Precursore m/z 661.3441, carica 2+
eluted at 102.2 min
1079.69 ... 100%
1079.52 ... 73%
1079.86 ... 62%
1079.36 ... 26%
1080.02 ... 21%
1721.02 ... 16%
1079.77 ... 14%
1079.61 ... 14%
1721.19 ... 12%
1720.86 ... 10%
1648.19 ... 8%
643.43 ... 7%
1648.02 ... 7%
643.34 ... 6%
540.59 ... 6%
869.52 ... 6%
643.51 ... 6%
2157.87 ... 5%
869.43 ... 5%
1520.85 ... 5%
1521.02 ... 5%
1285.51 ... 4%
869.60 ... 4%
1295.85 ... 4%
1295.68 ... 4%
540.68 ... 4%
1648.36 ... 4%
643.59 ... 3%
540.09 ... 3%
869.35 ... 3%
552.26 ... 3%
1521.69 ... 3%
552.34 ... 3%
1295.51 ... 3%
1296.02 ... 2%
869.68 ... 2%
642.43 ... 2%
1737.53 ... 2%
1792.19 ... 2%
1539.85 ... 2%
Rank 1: not identified
Observed mass: 1320.674 Da

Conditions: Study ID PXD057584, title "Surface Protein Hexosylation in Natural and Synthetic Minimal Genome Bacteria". The study's record names Mycoplasmoides genitalium G37 and Mycoplasma mycoides subsp. capri str. GM12. Experimental condition: strain: JCVI-Syn3A; material: membrane-enriched cell fraction; genotype: synthetic minimal genome; medium: SP4 medium with 3 mg/mL maltose; time: stationary phase; extract: trypsin/Lys-C digest, C18 cleanup. Cleavage enzyme: trypsin. Measurements were performed with LTQ Orbitrap Velos Pro as the instrument. MS2 resolution: low (0.5 m/z tolerance).